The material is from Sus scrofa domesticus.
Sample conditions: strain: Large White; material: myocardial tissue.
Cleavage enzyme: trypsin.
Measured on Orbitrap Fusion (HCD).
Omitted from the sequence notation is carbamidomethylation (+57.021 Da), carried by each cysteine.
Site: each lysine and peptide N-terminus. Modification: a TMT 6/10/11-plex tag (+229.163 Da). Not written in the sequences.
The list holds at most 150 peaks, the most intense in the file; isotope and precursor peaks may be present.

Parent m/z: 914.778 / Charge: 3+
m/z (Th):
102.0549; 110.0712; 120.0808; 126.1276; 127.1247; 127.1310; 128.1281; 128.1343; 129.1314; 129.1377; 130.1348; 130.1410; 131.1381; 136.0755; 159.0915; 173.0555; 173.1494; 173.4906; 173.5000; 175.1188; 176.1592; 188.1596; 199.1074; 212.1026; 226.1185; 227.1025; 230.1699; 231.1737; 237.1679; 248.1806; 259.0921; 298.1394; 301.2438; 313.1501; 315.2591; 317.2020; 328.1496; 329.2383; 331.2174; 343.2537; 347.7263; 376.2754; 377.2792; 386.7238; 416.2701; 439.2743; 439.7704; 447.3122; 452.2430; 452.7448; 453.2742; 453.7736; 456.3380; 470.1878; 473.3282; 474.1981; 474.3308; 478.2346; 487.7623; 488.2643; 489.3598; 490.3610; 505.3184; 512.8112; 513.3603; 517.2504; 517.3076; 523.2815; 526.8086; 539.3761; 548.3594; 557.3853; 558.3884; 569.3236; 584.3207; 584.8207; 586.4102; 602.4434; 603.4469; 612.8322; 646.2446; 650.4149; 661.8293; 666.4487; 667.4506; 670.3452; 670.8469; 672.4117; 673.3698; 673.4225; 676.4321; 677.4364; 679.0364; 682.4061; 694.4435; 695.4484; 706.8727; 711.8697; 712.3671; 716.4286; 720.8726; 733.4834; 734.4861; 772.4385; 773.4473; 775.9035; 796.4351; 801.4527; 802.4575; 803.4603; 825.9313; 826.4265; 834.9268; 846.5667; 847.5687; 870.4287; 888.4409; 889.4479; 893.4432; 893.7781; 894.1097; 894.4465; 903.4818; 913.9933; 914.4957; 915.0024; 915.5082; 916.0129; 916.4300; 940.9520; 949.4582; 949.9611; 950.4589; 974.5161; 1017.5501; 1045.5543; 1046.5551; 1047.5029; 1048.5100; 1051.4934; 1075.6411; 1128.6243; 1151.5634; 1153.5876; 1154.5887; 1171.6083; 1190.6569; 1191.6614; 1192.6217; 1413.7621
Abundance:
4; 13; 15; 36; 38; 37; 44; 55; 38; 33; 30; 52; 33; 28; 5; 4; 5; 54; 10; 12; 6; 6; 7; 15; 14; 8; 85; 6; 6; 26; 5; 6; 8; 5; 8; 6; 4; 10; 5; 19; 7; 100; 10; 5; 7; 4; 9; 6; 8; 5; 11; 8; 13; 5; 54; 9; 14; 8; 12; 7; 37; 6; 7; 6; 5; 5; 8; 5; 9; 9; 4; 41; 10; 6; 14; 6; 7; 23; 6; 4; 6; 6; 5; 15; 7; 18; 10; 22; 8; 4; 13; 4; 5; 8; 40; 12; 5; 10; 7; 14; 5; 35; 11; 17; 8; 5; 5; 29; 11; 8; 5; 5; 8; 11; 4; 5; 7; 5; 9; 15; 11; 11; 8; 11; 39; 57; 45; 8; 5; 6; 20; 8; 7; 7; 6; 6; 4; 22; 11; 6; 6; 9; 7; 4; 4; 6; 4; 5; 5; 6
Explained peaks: y1 (175.12); y5 (517.31); y11 (1047.50); b1 (329.24); b5 (673.37); b6 (772.44); b7 (903.48); b8 (974.52); b9 (1045.55); b10 (1192.62); a1 (301.24); imm. E (102.05); imm. F (120.08); intact tag (230.17); tag reporter (126.13); tag reporter (127.12); tag reporter (127.13); tag reporter (128.13); tag reporter (128.13); tag reporter (129.13); tag reporter (129.14); tag reporter (130.13); tag reporter (130.14); tag reporter (131.14); intact tag isotope (231.17); b6 isotope (773.45); b9 isotope (1046.56); y11 isotope (1048.51)
Plausible peptides:
1. VASGEVMAAFCLTEPSSGSDAASIR, probability 90%
PTMs: only the fixed ones
Monoisotopic mass: 2741.3203 Da
Share of listed intensity explained: 31%
Backbone bonds with an ion: 10 of 24
Protein: Very long-chain specific acyl-CoA dehydrogenase, mitochondrial (ACADVL, A0A0B8RTA8)
Location: 202-226
Measured neutral mass: 2741.312 Da
Order not shown by the fragments: A2-E5, C11-E14, P15-D20, A21-I24